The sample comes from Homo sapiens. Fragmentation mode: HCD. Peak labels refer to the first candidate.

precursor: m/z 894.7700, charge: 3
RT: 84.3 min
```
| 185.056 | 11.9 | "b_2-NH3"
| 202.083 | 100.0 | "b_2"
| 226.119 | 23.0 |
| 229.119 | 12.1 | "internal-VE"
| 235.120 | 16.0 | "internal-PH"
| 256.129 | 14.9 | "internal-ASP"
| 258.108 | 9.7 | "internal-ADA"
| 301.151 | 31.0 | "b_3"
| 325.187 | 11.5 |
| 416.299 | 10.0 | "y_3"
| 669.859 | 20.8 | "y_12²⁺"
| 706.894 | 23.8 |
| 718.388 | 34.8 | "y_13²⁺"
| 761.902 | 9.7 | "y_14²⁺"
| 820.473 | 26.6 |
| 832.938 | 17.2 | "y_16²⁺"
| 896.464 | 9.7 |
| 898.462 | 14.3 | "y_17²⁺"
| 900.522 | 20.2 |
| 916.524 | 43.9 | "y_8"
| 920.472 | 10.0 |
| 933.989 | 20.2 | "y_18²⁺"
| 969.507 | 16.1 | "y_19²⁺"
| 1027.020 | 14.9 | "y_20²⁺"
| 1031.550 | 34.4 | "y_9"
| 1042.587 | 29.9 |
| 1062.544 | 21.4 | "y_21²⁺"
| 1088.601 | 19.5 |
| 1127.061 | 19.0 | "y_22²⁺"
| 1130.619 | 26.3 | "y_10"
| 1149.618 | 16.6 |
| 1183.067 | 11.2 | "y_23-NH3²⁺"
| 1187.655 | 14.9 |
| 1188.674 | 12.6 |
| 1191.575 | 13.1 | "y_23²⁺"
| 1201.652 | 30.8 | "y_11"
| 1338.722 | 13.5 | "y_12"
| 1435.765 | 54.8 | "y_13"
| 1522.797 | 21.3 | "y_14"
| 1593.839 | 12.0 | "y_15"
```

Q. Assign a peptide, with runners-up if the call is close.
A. SNVEEADAAMAASPHAVDGNTVELKR
Probability: 99%